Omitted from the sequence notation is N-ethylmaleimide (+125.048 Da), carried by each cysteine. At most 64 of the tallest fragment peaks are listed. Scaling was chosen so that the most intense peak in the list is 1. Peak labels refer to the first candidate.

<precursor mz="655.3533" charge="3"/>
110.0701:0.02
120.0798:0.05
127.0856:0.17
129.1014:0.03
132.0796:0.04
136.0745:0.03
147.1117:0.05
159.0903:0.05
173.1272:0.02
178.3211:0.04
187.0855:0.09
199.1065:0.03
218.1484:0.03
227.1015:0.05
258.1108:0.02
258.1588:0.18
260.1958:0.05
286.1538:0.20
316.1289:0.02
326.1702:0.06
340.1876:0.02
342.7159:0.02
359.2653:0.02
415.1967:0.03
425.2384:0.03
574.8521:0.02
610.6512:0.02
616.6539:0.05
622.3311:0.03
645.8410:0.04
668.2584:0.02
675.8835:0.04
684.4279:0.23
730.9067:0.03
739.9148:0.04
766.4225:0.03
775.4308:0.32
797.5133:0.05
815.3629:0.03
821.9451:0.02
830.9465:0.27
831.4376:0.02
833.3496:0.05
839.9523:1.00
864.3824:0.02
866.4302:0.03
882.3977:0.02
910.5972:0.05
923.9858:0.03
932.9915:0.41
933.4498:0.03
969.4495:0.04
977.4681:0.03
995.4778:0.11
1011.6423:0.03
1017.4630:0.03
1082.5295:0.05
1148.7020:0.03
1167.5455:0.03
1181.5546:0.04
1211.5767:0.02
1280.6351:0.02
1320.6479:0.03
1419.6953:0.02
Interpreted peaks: y1 = 147.1117, y2 = 260.1958, y3 = 359.2653, y6 = 684.4279, y6^2 = 342.7159, y7 = 797.5133, y8 = 910.5972, y9 = 1011.6423, y10 = 1148.7020, y10^2 = 574.8521, y12^2 = 675.8835, y13^2 = 739.9148, y14^2 = 775.4308, y15^2 = 839.9523, y16^2 = 932.9915, y16^3 = 622.3311, b2 = 286.1538, b3 = 415.1967, b10 = 1167.5455, b11 = 1280.6351, y1-H2O = 129.1014, y13-H2O^2 = 730.9067, y14-H2O^2 = 766.4225, y15-H2O^2 = 830.9465, y15-NH3^2 = 831.4376, y16-H2O^2 = 923.9858, a2 = 258.1588, internal-WE = 316.1289, internal-PLD = 326.1702, internal-PLDV = 425.2384, imm H = 110.0701, imm W = 159.0903
Top candidate: VWEAQSDHTLIPLDVIK (confident, 99%)
Mods: none | Precursor mass error: -1.7 ppm | Matched intensity: 73% | Cleavages seen: 13 of 16 | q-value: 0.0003 | Neutral mass: 1963.038 Da | Stretches of unproven order: S6-D7, P12-D14

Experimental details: Organisms in this study: Yarrowia lipolytica and Rhodotorula toruloides. Protein digestion was performed with trypsin. Peptide fragmentation: HCD.